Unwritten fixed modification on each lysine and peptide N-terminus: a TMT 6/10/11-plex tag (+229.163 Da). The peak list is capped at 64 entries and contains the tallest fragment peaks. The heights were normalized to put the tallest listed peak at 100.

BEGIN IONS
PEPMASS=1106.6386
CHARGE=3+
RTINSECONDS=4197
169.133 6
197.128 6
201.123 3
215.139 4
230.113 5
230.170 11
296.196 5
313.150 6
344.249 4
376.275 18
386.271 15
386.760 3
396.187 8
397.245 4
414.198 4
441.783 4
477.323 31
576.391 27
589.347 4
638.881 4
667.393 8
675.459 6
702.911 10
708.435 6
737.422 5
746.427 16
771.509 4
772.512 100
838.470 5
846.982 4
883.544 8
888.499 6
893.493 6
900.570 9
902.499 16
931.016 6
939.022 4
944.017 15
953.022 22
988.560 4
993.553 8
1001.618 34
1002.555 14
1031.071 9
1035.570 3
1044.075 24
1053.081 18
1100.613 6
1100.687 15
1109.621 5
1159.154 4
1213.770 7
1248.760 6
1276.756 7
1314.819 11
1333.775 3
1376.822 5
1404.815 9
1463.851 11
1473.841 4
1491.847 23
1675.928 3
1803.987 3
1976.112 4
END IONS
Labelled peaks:
mz,ion
376.275,y1 +K
477.323,y2 +T
576.391,y3 +V
675.459,y4 +V
772.512,y5 +P
386.760,y5++
900.570,y6 +Q
1001.618,y7 +T
1100.687,y8 +V
1213.770,y9 +L
1314.819,y10 +T
386.271,b1 +R
708.435,b5
589.347,b10++
1276.756,b11 +V
638.881,b11++
1333.775,b12 +G
667.393,b12++
1404.815,b13 +A
702.911,b13++
1491.847,b14 +S
746.427,b14++
1675.928,b16 +PS
838.470,b16++
1803.987,b17 +Q
902.499,b17++
953.022,b18++ +T
1002.555,b19++ +V
1053.081,b20++ +T
1109.621,b21++ +L
1159.154,b22++ +V
883.544,y6-NH3
441.783,y6-H2O++
1473.841,b14-H2O
737.422,b14-H2O++
893.493,b17-H2O++
944.017,b18-H2O++
993.553,b19-H2O++
1044.075,b20-H2O++
1248.760,a11
1376.822,a13
1463.851,a14
169.133,internal PV-CO
197.128,internal PV
201.123,internal TV
215.139,internal LT
230.113,internal QT
296.196,internal PVV
313.150,internal PSQ
397.245,internal PVVT
414.198,internal PSQT
230.170,cleaved tag
Assignment: RPGPAPGLTTVGASPSQTVTLVTQPVVTK
ID confidence: 0.99
Modifications: only the fixed ones
Monoisotopic mass: 3316.9124 Da
Cleavages seen: 20 of 28
From protein: Dystrophin (DMD, A0A9L0RJK9)
Location: 2559-2587
Species: Equus caballus
Residues whose order the peaks leave open: P2-A5, P6-T10, P15-S16

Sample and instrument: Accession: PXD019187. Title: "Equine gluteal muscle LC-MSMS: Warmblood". The sample was sourced from Equus caballus. The sample: strain: Warmblood; material: gluteus medius muscle; mixed groups: myofibrillar myopathy and control horses in one TMT10 set; extract: RIPA buffer protein extract, tryptic peptides. The digesting enzyme was trypsin. For these measurements the instrument was Q Exactive HF.